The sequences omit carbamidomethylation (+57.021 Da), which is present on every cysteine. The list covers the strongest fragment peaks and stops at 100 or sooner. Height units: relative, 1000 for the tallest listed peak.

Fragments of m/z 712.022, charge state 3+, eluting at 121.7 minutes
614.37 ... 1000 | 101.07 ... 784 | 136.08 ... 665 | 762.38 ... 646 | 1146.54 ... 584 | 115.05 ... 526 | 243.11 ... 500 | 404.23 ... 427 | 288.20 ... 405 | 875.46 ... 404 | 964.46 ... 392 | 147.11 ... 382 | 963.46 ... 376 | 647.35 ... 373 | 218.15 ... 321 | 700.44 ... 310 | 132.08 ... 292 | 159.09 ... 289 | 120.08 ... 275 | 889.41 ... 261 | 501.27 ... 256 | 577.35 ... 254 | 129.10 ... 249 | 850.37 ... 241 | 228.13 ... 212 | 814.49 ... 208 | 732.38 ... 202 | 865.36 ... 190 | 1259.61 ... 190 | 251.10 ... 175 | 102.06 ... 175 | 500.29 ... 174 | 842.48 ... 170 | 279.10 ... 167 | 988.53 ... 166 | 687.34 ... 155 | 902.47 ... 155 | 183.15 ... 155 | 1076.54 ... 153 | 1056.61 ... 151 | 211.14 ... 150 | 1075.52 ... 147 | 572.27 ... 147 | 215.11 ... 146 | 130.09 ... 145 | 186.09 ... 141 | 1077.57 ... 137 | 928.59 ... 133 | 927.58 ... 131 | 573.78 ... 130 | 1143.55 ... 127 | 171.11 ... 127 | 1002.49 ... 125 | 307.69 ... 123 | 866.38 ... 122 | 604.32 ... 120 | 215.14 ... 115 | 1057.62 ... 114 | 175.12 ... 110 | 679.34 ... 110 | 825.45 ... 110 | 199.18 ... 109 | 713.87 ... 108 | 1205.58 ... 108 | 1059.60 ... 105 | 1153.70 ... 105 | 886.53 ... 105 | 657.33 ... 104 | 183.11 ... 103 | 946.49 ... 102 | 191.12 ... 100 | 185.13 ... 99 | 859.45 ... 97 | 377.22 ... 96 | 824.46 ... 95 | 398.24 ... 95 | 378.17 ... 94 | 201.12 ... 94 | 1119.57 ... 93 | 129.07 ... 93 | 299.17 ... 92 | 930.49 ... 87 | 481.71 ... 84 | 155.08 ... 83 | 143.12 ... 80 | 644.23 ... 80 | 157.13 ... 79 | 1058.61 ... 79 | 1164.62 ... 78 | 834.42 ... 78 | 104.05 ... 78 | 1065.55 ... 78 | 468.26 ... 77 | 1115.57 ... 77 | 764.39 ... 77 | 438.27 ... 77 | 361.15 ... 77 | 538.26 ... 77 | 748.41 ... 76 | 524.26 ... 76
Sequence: GGQYDVLTIGTYEVPIWAK with an aluminium ion in place of three protons (+23.958 Da) (unlocalised)
Posterior probability: 0.40
Measured neutral mass: 2133.044 Da
Fragment assignments: Q immonium at 101.07 | E immonium at 102.06 | b2 at 115.05 | y1-18 at 129.10 | y1-17 at 130.09 | Y immonium at 136.08 | y1 at 147.11 | W immonium at 159.09 | y2-17 at 201.12 | a3 at 215.11 | y2 at 218.15 | b3 at 243.11 | y5-17^2 at 299.17 | y5^2 at 307.69 | y3 at 404.23 | y4-17 at 500.29 | y5 at 614.37 | b6 at 644.23 | y7-18 at 824.46 | y7-17 at 825.45 | y7 at 842.48

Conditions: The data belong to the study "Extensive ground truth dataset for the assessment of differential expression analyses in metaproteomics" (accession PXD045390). Peptides were generated by digestion with trypsin. Acquisition details: instrument Orbitrap Exploris 480, fragmentation HCD.